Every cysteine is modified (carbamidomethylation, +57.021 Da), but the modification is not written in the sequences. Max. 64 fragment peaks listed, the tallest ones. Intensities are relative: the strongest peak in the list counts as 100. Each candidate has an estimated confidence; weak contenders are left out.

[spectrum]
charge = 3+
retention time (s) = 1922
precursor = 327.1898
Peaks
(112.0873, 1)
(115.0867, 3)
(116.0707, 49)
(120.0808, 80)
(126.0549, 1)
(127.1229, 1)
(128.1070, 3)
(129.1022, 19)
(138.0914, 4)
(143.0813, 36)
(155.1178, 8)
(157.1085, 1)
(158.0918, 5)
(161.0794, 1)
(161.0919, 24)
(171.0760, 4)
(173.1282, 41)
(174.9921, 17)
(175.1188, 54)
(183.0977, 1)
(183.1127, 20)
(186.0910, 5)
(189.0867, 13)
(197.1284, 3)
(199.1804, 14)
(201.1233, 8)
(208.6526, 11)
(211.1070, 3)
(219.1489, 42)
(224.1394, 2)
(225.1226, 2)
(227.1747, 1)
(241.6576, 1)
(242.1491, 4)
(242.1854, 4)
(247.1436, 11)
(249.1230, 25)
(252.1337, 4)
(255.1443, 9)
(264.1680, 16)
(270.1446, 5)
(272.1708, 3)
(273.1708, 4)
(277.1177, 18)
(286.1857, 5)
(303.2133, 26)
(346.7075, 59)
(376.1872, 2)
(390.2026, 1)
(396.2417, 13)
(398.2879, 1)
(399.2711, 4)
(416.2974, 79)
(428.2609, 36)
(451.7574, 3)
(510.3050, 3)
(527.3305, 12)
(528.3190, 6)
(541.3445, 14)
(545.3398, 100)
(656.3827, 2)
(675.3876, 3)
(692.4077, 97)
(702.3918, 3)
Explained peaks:
112.0873: Imm-R-NH3
120.0808: Imm-F
157.1085: y1-H2O
158.0918: y1-NH3
161.0919: a2
171.0760: b2-H2O
173.1282: int(TV-CO)
175.1188: y1
183.1127: int(TV-H2O)
189.0867: b2
201.1233: int(TV)
208.6526: y3(2+)
219.1489: int(VF-CO)
242.1854: int(LK)
247.1436: int(VF)
249.1230: int(FE-CO)
264.1680: y4-H2O(2+)
270.1446: b3-H2O
273.1708: y4(2+)
277.1177: int(FE)
286.1857: y2-NH3
303.2133: y2
346.7075: y5(2+)
376.1872: int(VFE)
390.2026: int(FEL)
396.2417: y6(2+)
398.2879: y3-H2O
399.2711: y3-NH3
416.2974: y3
527.3305: y4-H2O
545.3398: y4
675.3876: y5-NH3
692.4077: y5
Sequence: STVFELKR
Match probability: 0.99
Mods: none | Theoretical neutral mass: 978.5498 Da | Precursor error: -2.3 ppm | Bond coverage: 6 of 7 | Organism: Homo sapiens | Observed mass: 978.548 Da | Order taken from the database: S1-T2

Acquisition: This one is from Homo sapiens. Fragmentation: HCD.